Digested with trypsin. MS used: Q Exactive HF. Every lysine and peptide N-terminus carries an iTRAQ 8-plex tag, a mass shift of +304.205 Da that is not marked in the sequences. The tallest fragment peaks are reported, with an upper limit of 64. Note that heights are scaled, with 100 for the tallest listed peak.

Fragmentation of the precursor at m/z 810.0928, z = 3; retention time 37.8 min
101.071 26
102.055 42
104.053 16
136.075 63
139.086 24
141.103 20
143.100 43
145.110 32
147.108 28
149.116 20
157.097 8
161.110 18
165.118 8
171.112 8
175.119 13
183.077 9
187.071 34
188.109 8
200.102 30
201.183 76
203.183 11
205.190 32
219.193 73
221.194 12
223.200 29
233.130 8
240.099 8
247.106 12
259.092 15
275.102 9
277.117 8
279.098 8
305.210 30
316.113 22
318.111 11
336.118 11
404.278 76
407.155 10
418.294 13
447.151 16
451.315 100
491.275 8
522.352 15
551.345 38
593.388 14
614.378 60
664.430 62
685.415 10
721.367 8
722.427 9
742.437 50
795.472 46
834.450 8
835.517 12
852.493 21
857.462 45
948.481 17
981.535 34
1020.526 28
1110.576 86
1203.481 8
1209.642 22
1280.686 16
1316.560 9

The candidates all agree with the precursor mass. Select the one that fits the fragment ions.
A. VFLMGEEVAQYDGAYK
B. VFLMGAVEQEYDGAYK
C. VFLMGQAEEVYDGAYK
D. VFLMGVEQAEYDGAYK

Answer: A

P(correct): 99%
Peak labels: 451.315 is y1, 1110.576 is b7, 404.278 is b1, 136.075 is Y immonium, 664.430 is b3, 614.378 is y2, 742.437 is y4, 795.472 is b4, 857.462 is y5, 102.055 is E immonium, 551.345 is b2, 981.535 is b6, 187.071 is GE internal, 200.102 is AQ internal, 305.210 is cleaved tag, 1020.526 is y6, 101.071 is Q immonium, 316.113 is GEE internal, 1209.642 is b8, 852.493 is b5, 104.053 is M immonium, 447.151 is MGEE internal, 1280.686 is b9, 259.092 is EE internal, 318.111 is MGE internal, 336.118 is YDG internal, 407.155 is QYD internal, 685.415 is y3, 171.112 is VA internal, 279.098 is YD internal